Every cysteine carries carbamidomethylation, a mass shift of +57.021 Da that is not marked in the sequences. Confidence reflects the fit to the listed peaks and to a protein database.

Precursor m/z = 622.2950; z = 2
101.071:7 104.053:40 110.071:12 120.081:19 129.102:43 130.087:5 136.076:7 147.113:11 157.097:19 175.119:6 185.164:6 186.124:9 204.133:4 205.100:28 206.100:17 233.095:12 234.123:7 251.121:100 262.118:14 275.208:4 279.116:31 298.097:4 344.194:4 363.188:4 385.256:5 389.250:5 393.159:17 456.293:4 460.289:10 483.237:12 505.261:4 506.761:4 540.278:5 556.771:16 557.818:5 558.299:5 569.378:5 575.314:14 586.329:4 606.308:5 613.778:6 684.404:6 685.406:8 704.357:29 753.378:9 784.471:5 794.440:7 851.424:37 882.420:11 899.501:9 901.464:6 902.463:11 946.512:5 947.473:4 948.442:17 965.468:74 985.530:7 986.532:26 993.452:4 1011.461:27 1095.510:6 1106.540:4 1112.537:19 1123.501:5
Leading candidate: MFNFEDANKK [99%]
Molecular formula: C55H82N14O17S; Calculated mass: 1242.5703 Da; Intensity explained: 61%; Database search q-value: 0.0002; Neutral mass: 1242.575 Da; Order taken from the database: none
Marked peaks: M immonium (104.053); F immonium (120.081); y1-H2O (129.102); y1-NH3 (130.087); y1 (147.113); internal FN-CO (234.123); a2 (251.121); internal FN (262.118); y2 (275.208); b2 (279.116); y3 (389.250); b3 (393.159); y4 (460.289); y8^2 (483.237); y9^2 (556.771); y5 (575.314); parent-NH3^2 (613.778); y6 (704.357); y7 (851.424); y8-NH3 (948.442); y8 (965.468); y9-NH3 (1095.510); y9 (1112.537)
Another precursor seems to contribute: AGKSDVDLAPLR, charge 2, m/z 621.34; its peaks: y1 (175.119); b4 (344.194); y3 (385.256); y4 (456.293); y5 (569.378); y6 (684.404); y9 (985.530)

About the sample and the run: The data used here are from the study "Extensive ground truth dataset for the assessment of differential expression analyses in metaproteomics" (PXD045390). Enzymatic digestion was performed using trypsin. Which instrument and fragmentation? Orbitrap Exploris 480 and HCD.